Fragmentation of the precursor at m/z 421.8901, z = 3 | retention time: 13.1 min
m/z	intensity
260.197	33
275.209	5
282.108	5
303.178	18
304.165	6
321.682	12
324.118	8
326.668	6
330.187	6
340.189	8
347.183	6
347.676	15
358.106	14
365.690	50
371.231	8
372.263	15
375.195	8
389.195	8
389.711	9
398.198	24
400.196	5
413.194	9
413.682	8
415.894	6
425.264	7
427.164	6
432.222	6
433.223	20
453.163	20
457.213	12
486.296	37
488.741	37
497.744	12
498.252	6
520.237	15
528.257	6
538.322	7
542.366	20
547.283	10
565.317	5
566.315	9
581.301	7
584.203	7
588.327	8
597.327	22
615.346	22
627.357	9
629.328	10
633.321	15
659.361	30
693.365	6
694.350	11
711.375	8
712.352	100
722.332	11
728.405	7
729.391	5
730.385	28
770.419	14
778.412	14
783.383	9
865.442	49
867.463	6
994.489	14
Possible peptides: {"GLVESYENPKK": "99%"}
Mods: none
Backbone bonds with an ion: 8 of 10
From protein: FHA domain/tetratricopeptide repeat protein (MXAN_5591, Q1D0U3)
Species: Myxococcus xanthus
Neutral mass: 1262.648 Da
Stretches of unproven order: G1-L2
Fragment annotation: 275.209: y2 | 372.263: y3 | 486.296: y4 | 615.346: y5 | 778.412: y6 | 389.711: y6²⁺ | 865.442: y7 | 433.223: y7²⁺ | 994.489: y8 | 497.744: y8²⁺ | 547.283: y9²⁺ | 597.327: y5-H2O | 488.741: y8-H2O²⁺ | 415.894: p-H2O³⁺

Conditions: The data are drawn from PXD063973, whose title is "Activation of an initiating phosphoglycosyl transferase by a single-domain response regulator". The material is from Myxococcus xanthus DK 1622. Recorded for this sample: strain: DK1622 background; material: cells. Enzyme: trypsin. How were the spectra acquired? On Orbitrap Exploris 480, using HCD.